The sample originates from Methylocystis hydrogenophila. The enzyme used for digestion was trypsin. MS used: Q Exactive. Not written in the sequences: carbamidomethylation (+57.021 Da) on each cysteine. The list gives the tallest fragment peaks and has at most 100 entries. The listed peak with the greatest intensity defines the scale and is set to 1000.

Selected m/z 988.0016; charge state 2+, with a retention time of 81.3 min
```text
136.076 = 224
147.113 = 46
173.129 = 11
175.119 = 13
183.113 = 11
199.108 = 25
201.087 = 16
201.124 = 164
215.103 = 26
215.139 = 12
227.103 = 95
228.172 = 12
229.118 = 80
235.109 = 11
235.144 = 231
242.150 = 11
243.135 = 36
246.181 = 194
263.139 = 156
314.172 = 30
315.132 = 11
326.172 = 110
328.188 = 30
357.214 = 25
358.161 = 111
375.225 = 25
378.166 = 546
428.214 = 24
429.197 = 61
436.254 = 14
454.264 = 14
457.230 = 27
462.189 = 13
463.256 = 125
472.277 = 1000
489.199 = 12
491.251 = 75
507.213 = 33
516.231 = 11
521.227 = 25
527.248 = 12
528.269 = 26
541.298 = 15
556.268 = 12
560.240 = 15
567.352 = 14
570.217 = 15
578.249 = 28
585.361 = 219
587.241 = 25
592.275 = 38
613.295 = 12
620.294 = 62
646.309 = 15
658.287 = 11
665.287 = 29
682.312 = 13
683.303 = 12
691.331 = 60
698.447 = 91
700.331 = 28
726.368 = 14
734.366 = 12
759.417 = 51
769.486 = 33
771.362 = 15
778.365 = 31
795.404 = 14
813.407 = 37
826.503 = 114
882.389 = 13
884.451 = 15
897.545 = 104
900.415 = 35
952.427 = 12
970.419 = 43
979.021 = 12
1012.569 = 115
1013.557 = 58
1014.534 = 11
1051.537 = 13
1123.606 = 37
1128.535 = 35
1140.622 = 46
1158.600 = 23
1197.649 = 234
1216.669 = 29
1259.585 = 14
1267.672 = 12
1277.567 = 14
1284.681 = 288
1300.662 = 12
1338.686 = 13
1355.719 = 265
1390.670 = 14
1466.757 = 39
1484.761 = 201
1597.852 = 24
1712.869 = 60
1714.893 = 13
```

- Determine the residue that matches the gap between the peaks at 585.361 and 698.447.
  Gap: 113.086 | Match: leucine or isoleucine (L/I) | Residue mass: 113.084

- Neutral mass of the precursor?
  A neutral mass of 1973.989 Da follows from (m/z − 1.00728) × 2.

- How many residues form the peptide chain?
  Residue count: 19.

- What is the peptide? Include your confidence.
  1. YVDIEASGQDAGALLPEVK, probability 0.99

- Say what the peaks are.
  147.11 [y_1] | 246.18 [y_2] | 375.23 [y_3] | 472.28 [y_4] | 585.36 [y_5] | 698.45 [y_6] | 769.49 [y_7] | 826.50 [y_8] | 897.55 [y_9] | 1012.57 [y_10] | 1140.62 [y_11] | 1197.65 [y_12] | 1284.68 [y_13] | 1355.72 [y_14] | 1484.76 [y_15] | 1597.85 [y_16] | 1712.87 [y_17] | 263.14 [b_2] | 378.17 [b_3] | 491.25 [b_4] | 620.29 [b_5] | 691.33 [b_6] | 778.37 [b_7] | 1277.57 [b_13] | 228.17 [y_2-H2O] | 357.21 [y_3-H2O] | 454.26 [y_4-H2O] | 567.35 [y_5-H2O] | 1123.61 [y_11-NH3] | 1338.69 [y_14-NH3] | 1466.76 [y_15-H2O] | 734.37 [y_15-NH3^2] | 235.14 [a_2] | 463.26 [a_4] | 199.11 [internal PE-CO] | 201.09 [internal EA] | 201.12 [internal DI-CO] | 215.10 [internal VD] | 215.14 [internal IE-CO] | 227.10 [internal PE] | 229.12 [internal DI] | 242.15 [internal GAL] | 243.14 [internal IE] | 314.17 [internal IEA] | 315.13 [internal QDA] | 326.17 [internal PEV] | 328.19 [internal VDI] | 358.16 [internal DIE] | 429.20 [internal DIEA] | 457.23 [internal VDIE] | 136.08 [Y immonium]

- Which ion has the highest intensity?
  The identity of the m/z 472.277 peak is y_4: the last 4 residues (PEVK), charge 1+.

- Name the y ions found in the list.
  y1, y2, y3, y4, y5, y6, y7, y8, y9, y10, y11, y12, y13, y14, y15, y16 and y17.

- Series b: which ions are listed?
  b2, b3, b4, b5, b6, b7 and b13.

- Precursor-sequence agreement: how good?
  Calculated m/z 988.0046 implies an error of -3.0 ppm.